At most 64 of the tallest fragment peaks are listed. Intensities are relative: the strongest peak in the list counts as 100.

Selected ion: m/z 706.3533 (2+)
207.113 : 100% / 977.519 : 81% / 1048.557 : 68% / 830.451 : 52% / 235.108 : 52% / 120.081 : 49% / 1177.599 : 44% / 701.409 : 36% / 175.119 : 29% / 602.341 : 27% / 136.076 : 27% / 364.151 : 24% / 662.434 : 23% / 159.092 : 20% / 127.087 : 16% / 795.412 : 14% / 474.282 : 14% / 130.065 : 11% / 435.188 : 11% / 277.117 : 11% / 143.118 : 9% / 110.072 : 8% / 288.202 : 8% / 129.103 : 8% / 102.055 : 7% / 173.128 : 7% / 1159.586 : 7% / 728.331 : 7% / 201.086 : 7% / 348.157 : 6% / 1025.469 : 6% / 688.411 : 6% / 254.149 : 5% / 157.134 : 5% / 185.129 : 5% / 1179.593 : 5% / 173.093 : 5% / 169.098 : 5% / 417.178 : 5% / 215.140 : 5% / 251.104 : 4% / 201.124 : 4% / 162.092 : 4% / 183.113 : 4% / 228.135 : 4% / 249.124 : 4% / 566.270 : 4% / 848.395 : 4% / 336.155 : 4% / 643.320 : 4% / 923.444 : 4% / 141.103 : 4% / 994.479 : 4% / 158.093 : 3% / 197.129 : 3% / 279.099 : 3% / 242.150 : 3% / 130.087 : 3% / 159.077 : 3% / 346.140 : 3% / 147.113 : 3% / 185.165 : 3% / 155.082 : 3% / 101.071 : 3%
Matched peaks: {"175.119": "y1+", "288.202": "y2+", "474.282": "y3+", "602.341": "y4+", "701.409": "y5+", "830.451": "y6+", "977.519": "y7+", "1048.557": "y8+", "1177.599": "y9+", "235.108": "b2+", "364.151": "b3+", "435.188": "b4+", "158.093": "y1-NH3+", "1159.586": "y9-H2O+", "346.140": "b3-H2O+", "417.178": "b4-H2O+", "207.113": "a2+", "336.155": "a3+", "173.093": "int EA-CO", "201.086": "int EA", "228.135": "int VQ", "249.124": "int FE-CO", "277.117": "int FE", "348.157": "int FEA", "101.071": "Q immonium", "102.055": "E immonium", "120.081": "F immonium", "159.092": "W immonium"}
Best candidate: SFEAFEVQWLR
How sure: firm
Molecular formula: C67H94N16O18 | Calculated mass: 1410.6932 Da | Precursor error: -0.8 ppm | Matched intensity: 74% | Bond coverage: 9 of 10

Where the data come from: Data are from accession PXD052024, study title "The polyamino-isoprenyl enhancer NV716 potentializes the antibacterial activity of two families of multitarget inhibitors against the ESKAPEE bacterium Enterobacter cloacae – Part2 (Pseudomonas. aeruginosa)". The sample originates from Pseudomonas aeruginosa BWHPSA046. Sample details: strain: PAO1; material: total cell lysate; extract: streptavidin enrichment of desthiobiotin-clicked proteins. Protease for the digest: trypsin. Measured on Q Exactive Plus. Where isotope peaks gave a fragment's charge, it was converted to its singly charged m/z.